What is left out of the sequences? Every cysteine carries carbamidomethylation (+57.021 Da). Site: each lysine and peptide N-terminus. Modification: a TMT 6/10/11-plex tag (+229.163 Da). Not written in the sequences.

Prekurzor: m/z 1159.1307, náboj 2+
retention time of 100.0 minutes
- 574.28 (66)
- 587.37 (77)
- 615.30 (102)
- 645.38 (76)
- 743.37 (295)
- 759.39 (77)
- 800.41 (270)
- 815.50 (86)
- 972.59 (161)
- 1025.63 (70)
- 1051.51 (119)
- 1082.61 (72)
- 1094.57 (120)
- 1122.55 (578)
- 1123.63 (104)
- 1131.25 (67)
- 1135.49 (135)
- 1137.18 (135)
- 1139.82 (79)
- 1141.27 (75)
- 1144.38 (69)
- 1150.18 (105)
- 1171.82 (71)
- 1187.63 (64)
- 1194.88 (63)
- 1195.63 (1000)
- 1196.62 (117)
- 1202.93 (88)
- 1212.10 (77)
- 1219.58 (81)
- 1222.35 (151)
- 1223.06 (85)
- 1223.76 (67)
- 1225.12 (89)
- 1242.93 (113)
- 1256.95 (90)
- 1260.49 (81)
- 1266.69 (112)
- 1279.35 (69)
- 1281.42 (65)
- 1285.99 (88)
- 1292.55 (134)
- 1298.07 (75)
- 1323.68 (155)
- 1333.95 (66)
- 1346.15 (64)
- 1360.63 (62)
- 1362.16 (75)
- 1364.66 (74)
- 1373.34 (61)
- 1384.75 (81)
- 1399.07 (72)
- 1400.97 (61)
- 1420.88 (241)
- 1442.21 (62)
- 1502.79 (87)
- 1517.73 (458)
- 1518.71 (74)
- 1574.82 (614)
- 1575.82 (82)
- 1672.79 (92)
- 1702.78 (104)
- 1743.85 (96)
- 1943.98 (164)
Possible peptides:
1. GSP(ox)GAQGPPGAP(ox)GPLGIAGITGAR	70%
Ions assigned: 574.28: y6; 587.37: a5; 615.30: b5; 645.38: y7; 743.37: b6; 759.39: y17^2; 800.41: b7; 815.50: y9; 972.59: y22^2; 1025.63: y11; 1051.51: b10; 1082.61: y12; 1094.57: a11; 1122.55: b11; 1123.63: b11+i; 1150.18: precursor-H2O^2; 1195.63: y13; 1196.62: y13+i; 1266.69: y14; 1292.55: b13; 1323.68: y15; 1420.88: y16; 1502.79: b15; 1517.73: y17; 1518.71: y17+i; 1574.82: y18; 1575.82: y18+i; 1672.79: b17; 1702.78: y19; 1743.85: b18; 1943.98: y22

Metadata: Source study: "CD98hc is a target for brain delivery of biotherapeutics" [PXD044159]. The analysed material came from Homo sapiens. Brain capillaries lysed in DDM buffer, sonicated, reduced/alkylated, TCA-precipitated, LysC/trypsin digested, TMT 10-plex labelled, pooled, high-pH reversed-phase fractionated into 8 fractions; LC-MS2/MS3 on Orbitrap Fusion. Proteins were cut into peptides with trypsin. Spectra from Orbitrap Fusion, fragmentation method CID. Fragments were measured at unit resolution, so match them within 0.5 m/z.